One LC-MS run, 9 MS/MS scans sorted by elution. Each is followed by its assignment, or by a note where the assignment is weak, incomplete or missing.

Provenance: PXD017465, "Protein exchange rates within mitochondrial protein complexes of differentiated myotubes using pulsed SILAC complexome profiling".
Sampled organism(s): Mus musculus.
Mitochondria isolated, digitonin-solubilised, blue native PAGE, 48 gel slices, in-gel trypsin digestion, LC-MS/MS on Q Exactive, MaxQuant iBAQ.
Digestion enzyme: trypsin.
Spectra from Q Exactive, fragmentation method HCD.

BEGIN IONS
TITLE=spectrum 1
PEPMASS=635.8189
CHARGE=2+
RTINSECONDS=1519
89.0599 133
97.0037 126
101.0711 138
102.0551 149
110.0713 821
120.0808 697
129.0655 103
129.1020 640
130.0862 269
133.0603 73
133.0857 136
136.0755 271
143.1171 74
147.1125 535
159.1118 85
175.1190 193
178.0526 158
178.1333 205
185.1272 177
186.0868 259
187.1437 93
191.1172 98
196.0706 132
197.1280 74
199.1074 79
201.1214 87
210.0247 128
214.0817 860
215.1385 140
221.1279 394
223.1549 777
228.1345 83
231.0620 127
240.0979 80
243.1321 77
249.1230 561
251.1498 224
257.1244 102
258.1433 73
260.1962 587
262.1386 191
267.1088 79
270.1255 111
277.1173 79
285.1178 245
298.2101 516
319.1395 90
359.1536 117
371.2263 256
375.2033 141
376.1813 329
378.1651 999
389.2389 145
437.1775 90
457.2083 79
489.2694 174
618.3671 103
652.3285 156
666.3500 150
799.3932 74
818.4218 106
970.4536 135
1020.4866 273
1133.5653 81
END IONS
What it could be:
* HISDLYEDLR(+10), probability 0.60
Measured neutral mass: 1269.623 Da
Marked peaks: 102.0551 = imm(E) | 110.0713 = imm(H) | 136.0755 = imm(Y) | 185.1272 = y1 | 223.1549 = a2 | 251.1498 = b2 | 298.2101 = y2 | 818.4218 = y6 | 1020.4866 = y8 | 1133.5653 = y9

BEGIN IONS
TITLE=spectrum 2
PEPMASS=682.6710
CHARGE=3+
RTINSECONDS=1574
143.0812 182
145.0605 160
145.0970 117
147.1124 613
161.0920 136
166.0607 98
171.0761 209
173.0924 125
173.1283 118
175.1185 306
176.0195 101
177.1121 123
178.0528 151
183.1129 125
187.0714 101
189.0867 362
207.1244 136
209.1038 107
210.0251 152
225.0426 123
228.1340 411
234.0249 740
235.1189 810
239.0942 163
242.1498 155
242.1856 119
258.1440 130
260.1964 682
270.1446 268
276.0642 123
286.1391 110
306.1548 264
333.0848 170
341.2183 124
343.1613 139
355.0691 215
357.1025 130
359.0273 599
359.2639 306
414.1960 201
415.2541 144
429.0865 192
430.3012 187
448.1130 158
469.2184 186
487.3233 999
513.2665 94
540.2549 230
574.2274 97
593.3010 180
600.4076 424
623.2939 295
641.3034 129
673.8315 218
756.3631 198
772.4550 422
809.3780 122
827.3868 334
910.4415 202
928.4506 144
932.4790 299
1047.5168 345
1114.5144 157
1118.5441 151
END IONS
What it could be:
* STVPHAYATADC(cam)D(cam)LGAVLK, probability 0.90
Chemical formula: C88H140N24O30S | Mass error: +1.2 ppm | Measured neutral mass: 2044.991 Da
Marked peaks: 145.0970 = internal-AT-28 | 147.1124 = y1 | 161.0920 = a2 | 171.0761 = b2-18 | 173.0924 = internal-AT | 187.0714 = internal-AD | 189.0867 = b2 | 207.1244 = internal-PH-28 | 209.1038 = internal-HA | 228.1340 = internal-GAV | 235.1189 = internal-PH | 242.1498 = internal-LGA | 242.1856 = y2-18 | 258.1440 = internal-D(cam)L-28 | 260.1964 = y2 | 270.1446 = b3-18 | 276.0642 = internal-DC(cam) | 286.1391 = internal-D(cam)L | 306.1548 = internal-PHA | 333.0848 = internal-C(cam)D(cam) | 341.2183 = internal-LGAV | 343.1613 = internal-D(cam)LG | 359.2639 = y3 | 414.1960 = internal-D(cam)LGA | 430.3012 = y4 | 448.1130 = internal-DC(cam)D(cam) | 469.2184 = internal-PHAY | 487.3233 = y5 | 540.2549 = internal-PHAYA | 593.3010 = b6 | 600.4076 = y6 | 641.3034 = internal-PHAYAT | 756.3631 = b7 | 772.4550 = y7 | 910.4415 = b9-18 | 928.4506 = b9 | 932.4790 = y8 | 1047.5168 = y9 | 1114.5144 = b11 | 1118.5441 = y10

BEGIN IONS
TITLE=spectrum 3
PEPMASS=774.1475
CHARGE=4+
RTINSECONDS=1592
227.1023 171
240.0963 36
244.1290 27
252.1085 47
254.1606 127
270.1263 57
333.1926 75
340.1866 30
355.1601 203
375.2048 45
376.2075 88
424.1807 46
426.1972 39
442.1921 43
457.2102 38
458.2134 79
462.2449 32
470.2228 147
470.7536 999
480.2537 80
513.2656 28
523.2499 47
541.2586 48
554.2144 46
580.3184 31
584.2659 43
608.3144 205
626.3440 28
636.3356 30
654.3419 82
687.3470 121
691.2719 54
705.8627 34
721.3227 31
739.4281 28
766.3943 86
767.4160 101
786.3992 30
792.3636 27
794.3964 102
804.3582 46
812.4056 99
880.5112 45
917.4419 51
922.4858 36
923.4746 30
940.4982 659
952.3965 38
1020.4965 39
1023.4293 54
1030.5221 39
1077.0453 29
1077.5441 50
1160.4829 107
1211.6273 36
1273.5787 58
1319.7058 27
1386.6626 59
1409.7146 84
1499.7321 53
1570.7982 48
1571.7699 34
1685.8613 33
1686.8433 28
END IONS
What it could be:
* IPEQSVLLLHAC(cam)AHNPTGVDPRPEQWK at M+1, probability 0.60
* IPEQSVLLLHAC(cam)AHN(deam)PTGVDPRPEQWK, probability 0.25
Either deamidation, or the instrument picked a heavier isotope.
Measured neutral mass: 3092.561 Da (M+1 peak)
Marked peaks, assuming the first: 227.1023 = internal-PE | 252.1085 = internal-HN | 254.1606 = internal-PR | 333.1926 = y2 | 340.1866 = b3 | 355.1601 = internal-PEQ | 442.1921 = internal-PEQS | 462.2449 = y7-17^2 | 470.2228 = internal-PTGVD | 470.7536 = y7^2 | 480.2537 = internal-PRPE | 541.2586 = internal-PEQSV | 608.3144 = internal-PRPEQ | 636.3356 = b6-18 | 654.3419 = b6 | 687.3470 = y5 | 794.3964 = internal-PRPEQW | 880.5112 = b8 | 922.4858 = y7-18 | 923.4746 = y7-17 | 940.4982 = y7 | 1077.0453 = b20^2 | 1077.5441 = b20^2 13C | 1211.6273 = y10 | 1409.7146 = y12

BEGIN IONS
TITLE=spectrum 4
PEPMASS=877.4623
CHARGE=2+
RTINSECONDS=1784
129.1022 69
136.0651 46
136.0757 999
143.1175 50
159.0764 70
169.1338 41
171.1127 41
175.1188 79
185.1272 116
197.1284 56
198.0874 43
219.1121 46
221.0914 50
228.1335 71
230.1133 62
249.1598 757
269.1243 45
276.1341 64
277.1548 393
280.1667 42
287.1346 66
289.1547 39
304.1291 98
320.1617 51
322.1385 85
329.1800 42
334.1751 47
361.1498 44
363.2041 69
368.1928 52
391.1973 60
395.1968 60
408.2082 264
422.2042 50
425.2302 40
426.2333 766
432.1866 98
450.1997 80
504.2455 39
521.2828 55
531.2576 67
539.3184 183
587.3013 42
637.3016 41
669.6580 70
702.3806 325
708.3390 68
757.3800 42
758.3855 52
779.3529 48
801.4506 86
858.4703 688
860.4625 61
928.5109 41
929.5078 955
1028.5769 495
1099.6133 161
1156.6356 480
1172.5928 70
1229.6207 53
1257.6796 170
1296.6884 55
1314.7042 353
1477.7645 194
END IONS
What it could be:
* YLYGTGAVAGVYLPGSR(+10), probability 0.99
Chemical formula: C75[13C]6H122N16[15N]4O23 | Mass error: +1.5 ppm | Measured neutral mass: 1752.910 Da
Marked peaks: 136.0757 = imm(Y) | 143.1175 = internal-AV-28 | 159.0764 = internal-GT | 171.1127 = internal-AV | 185.1272 = y1 | 221.0914 = internal-YG | 228.1335 = internal-GAV | 230.1133 = internal-TGA | 249.1598 = a2 | 277.1548 = b2 | 287.1346 = internal-GTGA | 304.1291 = internal-YGT-18 | 320.1617 = internal-GVY | 322.1385 = internal-YGT | 329.1800 = y3 | 334.1751 = internal-LYG | 391.1973 = internal-AGVY | 422.2042 = b3-18 | 426.2333 = y4 | 539.3184 = y5 | 637.3016 = b6-18 | 702.3806 = y6 | 708.3390 = b7-18 | 801.4506 = y7 | 858.4703 = y8 | 929.5078 = y9 | 1028.5769 = y10 | 1099.6133 = y11 | 1156.6356 = y12 | 1257.6796 = y13 | 1296.6884 = y14-18 | 1314.7042 = y14 | 1477.7645 = y15

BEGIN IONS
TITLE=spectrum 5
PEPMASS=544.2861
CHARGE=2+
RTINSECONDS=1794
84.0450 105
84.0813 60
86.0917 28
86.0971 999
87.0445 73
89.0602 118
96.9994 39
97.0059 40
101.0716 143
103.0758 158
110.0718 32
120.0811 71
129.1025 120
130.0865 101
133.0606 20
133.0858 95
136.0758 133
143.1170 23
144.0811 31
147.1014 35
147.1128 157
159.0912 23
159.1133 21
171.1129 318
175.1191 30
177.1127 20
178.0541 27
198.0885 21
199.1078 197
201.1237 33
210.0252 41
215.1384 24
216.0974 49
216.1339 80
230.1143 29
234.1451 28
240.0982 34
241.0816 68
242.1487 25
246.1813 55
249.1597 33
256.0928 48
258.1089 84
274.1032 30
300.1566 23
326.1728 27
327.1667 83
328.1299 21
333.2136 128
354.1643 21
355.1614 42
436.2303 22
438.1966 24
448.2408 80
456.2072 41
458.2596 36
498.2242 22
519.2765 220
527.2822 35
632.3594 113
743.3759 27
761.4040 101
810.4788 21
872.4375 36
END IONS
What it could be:
* (fo)-GIQEIADSVK, probability 0.85
Chemical formula: C46H78N12O18 | Mass error: +1.8 ppm | Measured neutral mass: 1086.558 Da
Marked peaks: 84.0450 = imm(E-18) | 84.0813 = imm(K-17) | 86.0971 = imm(L/I) | 101.0716 = imm(Q) | 129.1025 = y1-18 | 130.0865 = y1-17 | 147.1128 = y1 | 171.1129 = a2 | 199.1078 = b2 | 230.1143 = internal-QE-28 | 240.0982 = internal-QE-18 | 242.1487 = internal-IQ | 246.1813 = y2 | 256.0928 = internal-ADS-18 | 258.1089 = internal-QE | 274.1032 = internal-ADS | 300.1566 = internal-IAD | 327.1667 = b3 | 333.2136 = y3 | 436.2303 = y8-18^2 | 438.1966 = b4-18 | 448.2408 = y4 | 456.2072 = b4 | 519.2765 = y5 | 632.3594 = y6 | 761.4040 = y7 | 872.4375 = y8-17

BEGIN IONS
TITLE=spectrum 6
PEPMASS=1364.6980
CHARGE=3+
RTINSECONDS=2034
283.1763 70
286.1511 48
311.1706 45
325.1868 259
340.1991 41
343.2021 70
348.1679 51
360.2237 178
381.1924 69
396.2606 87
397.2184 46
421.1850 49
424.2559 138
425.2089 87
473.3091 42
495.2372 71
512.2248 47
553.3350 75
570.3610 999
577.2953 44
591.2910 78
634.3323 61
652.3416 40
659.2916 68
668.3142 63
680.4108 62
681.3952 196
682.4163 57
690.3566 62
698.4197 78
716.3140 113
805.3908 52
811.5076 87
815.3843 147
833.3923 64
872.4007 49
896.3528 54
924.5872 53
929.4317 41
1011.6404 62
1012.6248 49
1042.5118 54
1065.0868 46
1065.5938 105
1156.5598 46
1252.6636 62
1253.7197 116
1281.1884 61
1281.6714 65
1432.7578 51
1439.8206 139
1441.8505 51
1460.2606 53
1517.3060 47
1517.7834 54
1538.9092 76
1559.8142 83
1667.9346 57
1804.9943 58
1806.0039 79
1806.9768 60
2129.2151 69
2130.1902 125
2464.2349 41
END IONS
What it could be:
* FGGFGGPGGVGGLGGPGGFGPGGYPGGIHEVSVNQSLLQPLNVK, probability 0.90
Chemical formula: C186H279N51O54 | Mass error: +1.7 ppm | Measured neutral mass: 4091.072 Da
Marked peaks: 311.1706 = internal-PGGV | 325.1868 = internal-PLN | 360.2237 = y3 | 424.2559 = internal-PLNV | 473.3091 = y4 | 553.3350 = y5-17 | 570.3610 = y5 | 591.2910 = internal-PGGIHE | 659.2916 = b8-18 | 681.3952 = y6-17 | 698.4197 = y6 | 716.3140 = b9-18 | 811.5076 = y7 | 815.3843 = b10-18 | 833.3923 = b10 | 872.4007 = b11-18 | 924.5872 = y8 | 929.4317 = b12-18 | 1042.5118 = b13-18 | 1065.0868 = y20^2 | 1065.5938 = y20^2 13C | 1156.5598 = b15-18 | 1253.7197 = y11 | 1439.8206 = y13 | 1667.9346 = y15 | 1804.9943 = y16 | 1806.0039 = y16 13C

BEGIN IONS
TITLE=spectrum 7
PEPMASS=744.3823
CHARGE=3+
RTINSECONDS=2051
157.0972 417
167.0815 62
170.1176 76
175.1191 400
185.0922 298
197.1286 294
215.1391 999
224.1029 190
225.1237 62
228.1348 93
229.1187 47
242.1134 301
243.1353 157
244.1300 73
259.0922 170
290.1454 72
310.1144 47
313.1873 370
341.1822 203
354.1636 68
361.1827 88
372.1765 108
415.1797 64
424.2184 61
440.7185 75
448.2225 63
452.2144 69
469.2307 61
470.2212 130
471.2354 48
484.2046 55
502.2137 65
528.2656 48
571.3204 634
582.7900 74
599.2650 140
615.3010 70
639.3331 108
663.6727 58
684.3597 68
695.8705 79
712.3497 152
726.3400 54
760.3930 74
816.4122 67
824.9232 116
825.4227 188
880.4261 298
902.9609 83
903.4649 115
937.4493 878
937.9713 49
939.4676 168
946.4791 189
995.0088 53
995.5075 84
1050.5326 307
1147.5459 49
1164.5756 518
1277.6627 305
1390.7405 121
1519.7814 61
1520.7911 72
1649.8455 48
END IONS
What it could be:
* ELPSGVEELLNLGHD(cam)PLADR, probability 0.55
* ELPSGVEELLNLGH(cam)DPLADR, probability 0.15
Same sequence; the site is what is uncertain.
Measured neutral mass: 2230.125 Da
Marked peaks, assuming the first: 157.0972 = internal-GV | 167.0815 = internal-PS-18 | 175.1191 = y1 | 185.0922 = internal-PS | 215.1391 = a2 | 224.1029 = internal-PSG-18 | 225.1237 = b2-18 | 228.1348 = internal-LN | 229.1187 = internal-VE | 242.1134 = internal-PSG | 243.1353 = b2 | 244.1300 = internal-SGV | 259.0922 = internal-EE | 290.1454 = y2 | 310.1144 = internal-HD(cam) | 341.1822 = internal-PSGV | 354.1636 = internal-EEL-18 | 361.1827 = y3 | 372.1765 = internal-EEL | 415.1797 = internal-GVEE | 440.7185 = y7^2 | 469.2307 = y8^2 | 470.2212 = internal-PSGVE | 571.3204 = y5 | 582.7900 = y10^2 | 599.2650 = internal-PSGVEE | 639.3331 = y11^2 | 663.6727 = y18^3 | 684.3597 = a7 | 695.8705 = y12^2 | 712.3497 = b7 | 726.3400 = y6-17 | 760.3930 = y13^2 | 816.4122 = y14-17^2 | 824.9232 = y14^2 | 825.4227 = y14^2 13C | 880.4261 = y7 | 902.9609 = y16^2 | 903.4649 = y16^2 13C | 937.4493 = y8 | 937.9713 = y17-17^2 | 946.4791 = y17^2 | 995.0088 = y18^2 | 995.5075 = y18^2 13C | 1050.5326 = y9 | 1147.5459 = y10-17 | 1164.5756 = y10 | 1277.6627 = y11 | 1390.7405 = y12 | 1519.7814 = y13 | 1520.7911 = y13 13C

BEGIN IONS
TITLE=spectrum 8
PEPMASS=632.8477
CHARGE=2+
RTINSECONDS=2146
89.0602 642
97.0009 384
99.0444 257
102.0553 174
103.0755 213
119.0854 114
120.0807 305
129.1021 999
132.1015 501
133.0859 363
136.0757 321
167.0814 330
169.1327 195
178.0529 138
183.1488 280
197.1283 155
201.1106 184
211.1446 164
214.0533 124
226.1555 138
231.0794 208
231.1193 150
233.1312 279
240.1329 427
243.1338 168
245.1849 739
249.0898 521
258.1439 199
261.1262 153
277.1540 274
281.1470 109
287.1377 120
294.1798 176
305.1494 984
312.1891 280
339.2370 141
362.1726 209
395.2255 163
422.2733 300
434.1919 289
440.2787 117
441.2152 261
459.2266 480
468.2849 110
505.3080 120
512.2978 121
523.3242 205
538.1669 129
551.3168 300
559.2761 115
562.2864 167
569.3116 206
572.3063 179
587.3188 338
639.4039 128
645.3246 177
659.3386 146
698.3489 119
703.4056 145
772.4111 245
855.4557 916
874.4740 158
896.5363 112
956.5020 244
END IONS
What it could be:
* (fo)-YLEKPITM(ox)LL, probability 0.90
Chemical formula: C59H97N11O17S | Mass error: +1.9 ppm | Measured neutral mass: 1263.681 Da
Marked peaks: 102.0553 = imm(E) | 132.1015 = y1 | 136.0757 = imm(Y) | 245.1849 = y2 | 277.1540 = a2 | 287.1377 = b2-18 | 294.1798 = internal-PIT-18 | 305.1494 = b2 | 312.1891 = internal-PIT | 339.2370 = internal-KPI | 362.1726 = internal-ITM(ox) | 434.1919 = b3 | 459.2266 = internal-PITM(ox) | 562.2864 = b4 | 572.3063 = internal-PITM(ox)L | 639.4039 = y6-64 | 659.3386 = b5 | 703.4056 = y6 | 855.4557 = b7-18 | 956.5020 = b8-64

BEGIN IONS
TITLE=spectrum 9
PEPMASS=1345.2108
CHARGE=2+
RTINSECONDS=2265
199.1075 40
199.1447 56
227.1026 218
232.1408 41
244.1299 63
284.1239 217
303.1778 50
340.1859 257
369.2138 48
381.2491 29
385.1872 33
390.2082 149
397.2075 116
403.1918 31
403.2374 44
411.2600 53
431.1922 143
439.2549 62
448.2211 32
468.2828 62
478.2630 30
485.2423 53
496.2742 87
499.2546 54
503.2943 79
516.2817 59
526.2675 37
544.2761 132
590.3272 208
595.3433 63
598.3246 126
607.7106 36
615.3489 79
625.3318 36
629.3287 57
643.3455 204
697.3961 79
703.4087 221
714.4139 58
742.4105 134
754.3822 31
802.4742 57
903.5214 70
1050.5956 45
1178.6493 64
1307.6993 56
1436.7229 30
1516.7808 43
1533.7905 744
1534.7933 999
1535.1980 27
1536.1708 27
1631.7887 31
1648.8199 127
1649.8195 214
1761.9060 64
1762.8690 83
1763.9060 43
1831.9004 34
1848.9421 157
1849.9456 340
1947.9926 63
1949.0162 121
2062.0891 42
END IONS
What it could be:
* VVFGPELVSLDPEEQFTVLSLSAGR, probability 0.99
Chemical formula: C122H193N29O39 | Mass error: +2.2 ppm | Measured neutral mass: 2688.407 Da
Marked peaks: 199.1447 = b2 | 232.1408 = y2 | 284.1239 = internal-GPE | 303.1778 = y3 | 340.1859 = internal-PEL | 390.2082 = y4 | 397.2075 = internal-GPEL | 403.2374 = b4 | 431.1922 = internal-FGPE | 439.2549 = internal-PELV | 503.2943 = y5 | 590.3272 = y6 | 629.3287 = b6 | 703.4087 = y7 | 714.4139 = a7 | 742.4105 = b7 | 802.4742 = y8 | 903.5214 = y9 | 1050.5956 = y10 | 1178.6493 = y11 | 1307.6993 = y12 | 1436.7229 = y13 | 1516.7808 = y14-17 | 1533.7905 = y14 | 1534.7933 = y14 13C | 1631.7887 = y15-17 | 1648.8199 = y15 | 1649.8195 = y15 13C | 1761.9060 = y16 | 1831.9004 = y17-17 | 1848.9421 = y17 | 1849.9456 = y17 13C | 1947.9926 = y18